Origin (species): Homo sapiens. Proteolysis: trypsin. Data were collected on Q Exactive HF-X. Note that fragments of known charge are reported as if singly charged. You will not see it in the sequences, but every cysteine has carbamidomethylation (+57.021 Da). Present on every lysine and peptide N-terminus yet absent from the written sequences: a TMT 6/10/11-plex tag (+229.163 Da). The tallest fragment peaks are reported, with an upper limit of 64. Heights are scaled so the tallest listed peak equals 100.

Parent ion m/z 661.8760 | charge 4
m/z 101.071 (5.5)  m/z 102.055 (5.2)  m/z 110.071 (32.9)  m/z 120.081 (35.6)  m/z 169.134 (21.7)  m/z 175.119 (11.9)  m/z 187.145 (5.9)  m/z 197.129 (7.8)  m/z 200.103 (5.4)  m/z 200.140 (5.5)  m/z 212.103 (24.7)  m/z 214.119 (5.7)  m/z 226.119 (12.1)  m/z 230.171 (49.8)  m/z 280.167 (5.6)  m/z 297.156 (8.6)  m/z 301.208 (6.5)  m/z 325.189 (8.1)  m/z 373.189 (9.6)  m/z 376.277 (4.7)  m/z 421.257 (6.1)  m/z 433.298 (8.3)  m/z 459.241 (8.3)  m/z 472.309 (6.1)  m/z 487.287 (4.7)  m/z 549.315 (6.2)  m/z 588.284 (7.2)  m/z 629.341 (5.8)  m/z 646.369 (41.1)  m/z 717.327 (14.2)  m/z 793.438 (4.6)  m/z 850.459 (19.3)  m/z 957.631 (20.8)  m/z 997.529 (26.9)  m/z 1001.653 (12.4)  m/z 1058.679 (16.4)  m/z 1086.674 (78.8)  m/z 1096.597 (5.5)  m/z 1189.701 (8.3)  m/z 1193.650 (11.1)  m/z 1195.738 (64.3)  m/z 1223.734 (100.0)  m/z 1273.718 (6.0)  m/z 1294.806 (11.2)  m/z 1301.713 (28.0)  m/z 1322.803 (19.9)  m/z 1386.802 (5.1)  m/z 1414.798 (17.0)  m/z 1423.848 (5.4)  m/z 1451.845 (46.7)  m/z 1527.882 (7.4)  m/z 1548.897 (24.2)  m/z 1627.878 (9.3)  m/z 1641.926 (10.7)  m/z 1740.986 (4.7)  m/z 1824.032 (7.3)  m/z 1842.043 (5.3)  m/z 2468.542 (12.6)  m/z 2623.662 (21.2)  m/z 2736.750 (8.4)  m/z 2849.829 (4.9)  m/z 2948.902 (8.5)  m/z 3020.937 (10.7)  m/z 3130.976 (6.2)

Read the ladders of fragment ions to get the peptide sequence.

Converting the precursor at m/z 661.8760 (4+) to neutral mass gives 2643.475 Da.

In the y series, reading runs from the C-terminus and begins at water plus a proton (19.018):
y1 175.119: +156.101 = R
y3 421.257: +246.138 = a gap, perhaps F + V
y4 549.315: +128.058 = Q
y5 646.369: +97.054 = P
y6 793.438: +147.069 = F
y7 850.459: +57.021 = G
y8 997.529: +147.070 = F
y9 1096.597: +99.068 = V
y10 1193.650: +97.053 = P
Delta mass, final y ion to intact peptide (MH+): 1450.83 = a gap, not read here

b series, read from the N-terminus, beginning at a proton (1.007):
b1 301.208: +300.201 = A with the terminal +229.16
b2 487.287: +186.079 = W
b4 957.631: +470.344 = a gap, perhaps K(+229.16) + L/I
b5 1086.674: +129.043 = E
b6 1223.734: +137.060 = H
b7 1322.803: +99.069 = V
b8 1451.845: +129.042 = E
b9 1548.897: +97.052 = P

From these steps alone: AW<gap 470.344>EHVEPVFGFPQ<gap 246.138>R.

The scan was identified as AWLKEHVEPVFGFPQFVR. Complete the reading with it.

470.344 = LK[TMT6plex] (calculated 470.342)
246.138 = FV (calculated 246.137)
Peptide mass: 2643.473 Da (calculated).

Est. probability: 99%
Matched peaks:
1223.734,b6
1086.674,b5
1195.738,a6
230.171,cleaved tag
1451.845,b8
646.369,y5
120.081,imm F
110.071,imm H
997.529,y8
1548.897,b9
169.134,int(PV-CO)
957.631,b4
1322.803,b7
850.459,y7
1058.679,a5
226.119,int(PQ)
175.119,y1
1294.806,a7
1193.650,y10
373.189,int(FPQ)
197.129,int(PV)
301.208,b1
549.315,y4
421.257,y3
629.341,y5-NH3
1096.597,y9
101.071,imm Q
1423.848,a8
102.055,imm E
487.287,b2
793.438,y6